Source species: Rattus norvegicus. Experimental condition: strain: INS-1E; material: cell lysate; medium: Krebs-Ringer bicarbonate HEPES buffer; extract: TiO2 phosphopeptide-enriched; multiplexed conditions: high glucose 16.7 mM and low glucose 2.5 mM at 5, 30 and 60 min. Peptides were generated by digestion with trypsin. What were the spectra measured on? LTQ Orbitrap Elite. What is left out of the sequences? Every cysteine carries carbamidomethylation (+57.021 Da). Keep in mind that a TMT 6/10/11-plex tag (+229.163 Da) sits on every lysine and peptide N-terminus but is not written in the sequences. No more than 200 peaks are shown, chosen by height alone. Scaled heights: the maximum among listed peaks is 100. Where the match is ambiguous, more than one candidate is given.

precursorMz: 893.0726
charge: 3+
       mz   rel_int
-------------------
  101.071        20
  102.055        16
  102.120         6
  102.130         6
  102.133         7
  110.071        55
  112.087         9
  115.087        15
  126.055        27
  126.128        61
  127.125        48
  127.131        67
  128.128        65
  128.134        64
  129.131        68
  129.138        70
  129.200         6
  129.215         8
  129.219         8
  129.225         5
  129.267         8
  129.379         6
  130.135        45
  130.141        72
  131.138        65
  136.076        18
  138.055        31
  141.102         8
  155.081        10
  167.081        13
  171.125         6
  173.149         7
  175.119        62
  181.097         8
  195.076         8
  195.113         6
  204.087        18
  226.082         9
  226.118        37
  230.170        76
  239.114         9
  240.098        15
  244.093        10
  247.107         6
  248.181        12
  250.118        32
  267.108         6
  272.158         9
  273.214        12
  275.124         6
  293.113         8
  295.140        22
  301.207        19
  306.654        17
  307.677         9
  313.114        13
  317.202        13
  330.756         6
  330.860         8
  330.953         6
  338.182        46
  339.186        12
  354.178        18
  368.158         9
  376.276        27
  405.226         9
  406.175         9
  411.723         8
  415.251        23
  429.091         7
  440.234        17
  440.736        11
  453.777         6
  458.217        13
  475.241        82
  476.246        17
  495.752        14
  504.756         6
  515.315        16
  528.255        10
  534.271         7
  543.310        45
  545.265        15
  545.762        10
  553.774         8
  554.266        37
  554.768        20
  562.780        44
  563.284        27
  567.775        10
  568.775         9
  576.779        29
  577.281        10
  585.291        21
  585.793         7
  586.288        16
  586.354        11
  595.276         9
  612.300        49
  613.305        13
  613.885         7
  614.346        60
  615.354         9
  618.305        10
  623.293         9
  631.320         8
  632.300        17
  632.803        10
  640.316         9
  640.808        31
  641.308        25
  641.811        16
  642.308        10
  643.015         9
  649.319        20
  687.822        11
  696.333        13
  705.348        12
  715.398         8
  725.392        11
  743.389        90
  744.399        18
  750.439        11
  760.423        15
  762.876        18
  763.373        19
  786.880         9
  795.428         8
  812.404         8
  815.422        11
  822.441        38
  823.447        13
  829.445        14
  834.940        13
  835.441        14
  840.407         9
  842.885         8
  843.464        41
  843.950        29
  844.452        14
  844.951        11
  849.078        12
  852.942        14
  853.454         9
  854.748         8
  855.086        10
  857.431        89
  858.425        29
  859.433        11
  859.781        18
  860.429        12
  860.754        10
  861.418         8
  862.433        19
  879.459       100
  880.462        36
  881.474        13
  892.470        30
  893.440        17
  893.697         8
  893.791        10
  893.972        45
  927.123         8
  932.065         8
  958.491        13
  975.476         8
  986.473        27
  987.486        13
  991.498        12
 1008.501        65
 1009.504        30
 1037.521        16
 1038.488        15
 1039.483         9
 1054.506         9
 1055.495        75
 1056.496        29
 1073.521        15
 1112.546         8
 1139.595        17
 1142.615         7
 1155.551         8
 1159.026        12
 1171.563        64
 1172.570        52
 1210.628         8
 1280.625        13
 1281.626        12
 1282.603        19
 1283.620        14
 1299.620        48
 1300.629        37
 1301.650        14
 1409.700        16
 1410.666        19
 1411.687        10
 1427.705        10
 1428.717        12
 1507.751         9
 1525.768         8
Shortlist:
- ANQAENES[+79.9663]PQQYEGPLHHYR, probability 0.99
Mods: phosphorylation on S8
Molecular formula: C109[13C]4H167N33[15N]O40P
Error: +1.4 ppm
Explained intensity: 59%
Cleavages seen: 17 of 19
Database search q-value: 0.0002
Protein match: Nuclear receptor co-repressor 1 (Ncor1, A0ABK0M011)
Neutral mass: 2676.196 Da
Order not fixed by the main ion series: P9-Q10, P15-L16
Annotated peaks:
175.12	y1
338.18	y2
475.24	y3
612.30	y4
306.65	y4++
822.44	y6
411.72	y6++
879.46	y7
440.23	y7++
1008.50	y8
504.76	y8++
1171.56	y9
1299.62	y10
762.88	y12++
301.21	b1
415.25	b2
543.31	b3
614.35	b4
743.39	b5
857.43	b6
986.47	b7
458.22	y3-NH3
595.28	y4-NH3
862.43	y7-NH3
495.75	y8-H2O++
1282.60	y10-NH3
1410.67	y11-NH3
840.41	b6-NH3
1055.50	b8-H3PO4
273.21	a1
515.32	a3
586.35	a4
715.40	a5
155.08	internal GP
226.08	internal EN-H2O
226.12	internal PQ
244.09	internal EN
275.12	internal HH
293.11	internal YE
354.18	internal PQQ
405.23	internal GPLH
101.07	imm(Q)
102.06	imm(E)
110.07	imm(H)
112.09	imm(R-NH3)
136.08	imm(Y)
230.17	cleaved tag
126.13	tag reporter
127.13	tag reporter
127.13	tag reporter
128.13	tag reporter
128.13	tag reporter
129.13	tag reporter
129.14	tag reporter
130.14	tag reporter
130.14	tag reporter
131.14	tag reporter
339.19	y2 iso1
440.74	y7++ iso1
476.25	y3 iso1
613.31	y4 iso1
615.35	b4 iso1
744.40	b5 iso1
763.37	y12++ iso1
823.45	y6 iso1
880.46	y7 iso1
1009.50	y8 iso1
1056.50	b8-H3PO4 iso1
1172.57	y9 iso1
1300.63	y10 iso1